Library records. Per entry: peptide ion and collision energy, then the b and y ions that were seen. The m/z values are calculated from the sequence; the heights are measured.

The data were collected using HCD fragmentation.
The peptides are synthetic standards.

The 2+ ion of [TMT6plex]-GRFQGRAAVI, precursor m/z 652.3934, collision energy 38
132.102[8] y1
231.170[25] y2
287.192[8] b1
443.293[33] b2
466.275[83] b6++
501.793[17] b7++
537.312[67] b8++
586.367[17] y6
586.846[100] b9++
714.426[17] y7
718.420[8] b4
775.441[8] b5
861.494[42] y8

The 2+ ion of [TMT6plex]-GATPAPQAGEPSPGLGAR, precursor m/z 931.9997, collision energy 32
175.119[14] y1
287.192[10] b1
303.178[5] y3
358.229[35] b2
416.262[3] y4
459.276[100] b3
473.283[1] y5
556.329[1] b4
570.336[16] y6
618.820[18] y13++
627.366[61] b5
654.339[2] y14++
657.368[2] y7
702.865[7] y15++
753.389[6] y16++
754.421[84] y8
852.478[12] b7
883.463[6] y9
940.485[17] y10
980.536[7] b9
1011.522[12] y11
1109.579[54] b10
1139.580[3] y12
1206.632[1] b11
1236.633[65] y13
1293.664[12] b12
1307.670[8] y14
1404.723[92] y15
1505.771[13] y16
1576.808[5] y17
1688.880[6] b17

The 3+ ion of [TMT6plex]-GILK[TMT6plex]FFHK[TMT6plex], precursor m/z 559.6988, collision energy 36
257.171[8] y2++
287.192[12] b1
330.705[4] y3++
376.276[100] y1
400.276[22] b2
435.812[32] b4++
509.347[35] b5++
513.335[53] y2
582.868[53] y5++
639.410[25] y6++
651.410[28] b7++
660.403[68] y3
695.952[13] y7++
807.471[28] y4
870.618[6] b4
1017.686[7] b5
1164.729[13] y5

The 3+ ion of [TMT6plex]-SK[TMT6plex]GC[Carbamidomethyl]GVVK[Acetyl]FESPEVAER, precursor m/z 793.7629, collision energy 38
175.119[49] y1
304.162[5] y2
317.202[5] b1
337.734[4] b2++
350.685[4] y6++
366.244[4] b3++
375.199[13] y3
394.201[1] y7++
446.260[13] b4++
474.267[34] y4
474.770[66] b5++
524.305[100] b6++
573.839[63] b7++
603.310[4] y5
658.892[78] b8++
674.460[3] b2
700.362[34] y6
731.482[2] b3
732.426[15] b9++
787.394[45] y7
796.947[22] b10++
840.463[13] b11++
891.512[5] b4
916.437[30] y8
948.534[12] b5
953.511[5] b13++
1032.043[1] y16++
1047.602[14] b6
1063.505[42] y9
1103.085[3] b16++
1146.671[11] b7
1233.611[24] y10
1316.776[3] b8
1332.679[11] y11
1488.769[2] y13

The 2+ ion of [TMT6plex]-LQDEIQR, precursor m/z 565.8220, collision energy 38
175.119[100] y1
303.178[10] y2
343.254[35] b1
416.262[33] y3
471.313[22] b2
545.304[80] y4
586.340[88] b3
660.331[9] y5
715.382[80] b4
788.390[17] y6
828.466[26] b5
956.525[15] b6

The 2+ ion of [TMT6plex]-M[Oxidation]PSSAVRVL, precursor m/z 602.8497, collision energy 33
231.170[18] y2
377.206[100] b1
387.271[5] y3
487.768[68] b7++
537.302[23] b8++
644.409[9] y6
648.322[5] b4
719.360[18] b5
818.428[9] b6
828.494[91] y8